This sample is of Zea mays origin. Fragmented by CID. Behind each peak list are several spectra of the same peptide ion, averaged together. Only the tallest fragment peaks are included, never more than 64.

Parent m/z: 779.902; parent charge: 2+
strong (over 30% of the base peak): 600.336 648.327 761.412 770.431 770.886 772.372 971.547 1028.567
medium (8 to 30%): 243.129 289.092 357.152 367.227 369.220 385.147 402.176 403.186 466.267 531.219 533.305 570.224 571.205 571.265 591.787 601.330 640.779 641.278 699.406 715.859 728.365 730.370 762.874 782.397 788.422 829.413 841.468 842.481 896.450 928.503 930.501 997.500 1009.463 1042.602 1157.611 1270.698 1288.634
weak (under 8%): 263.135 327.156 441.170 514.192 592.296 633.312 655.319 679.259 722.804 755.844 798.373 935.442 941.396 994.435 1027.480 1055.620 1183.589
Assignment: QC(cam)LEGPILDLC(cam)LK (very strong, 99%)
Modified residues: carbamidomethylation on C2 and carbamidomethylation on C11 | Elemental formula: C67H115N17O21S2 | Order not shown by the fragments: P6-I7, L10-K13
Explained peaks: internal LE (243.13), b2 (289.09), b3-NH3 (385.15), b3 (402.18), b4-NH3 (514.19), b4 (531.22), y4 (533.31), b5-H2O (570.22), b5-NH3 (571.21), y5 (648.33), y12++ (715.86), y6 (761.41), precursor-H2O++ (770.89), b7 (798.37), y8 (971.55), b9-NH3 (1009.46), y9 (1028.57), y10 (1157.61), y11 (1270.70)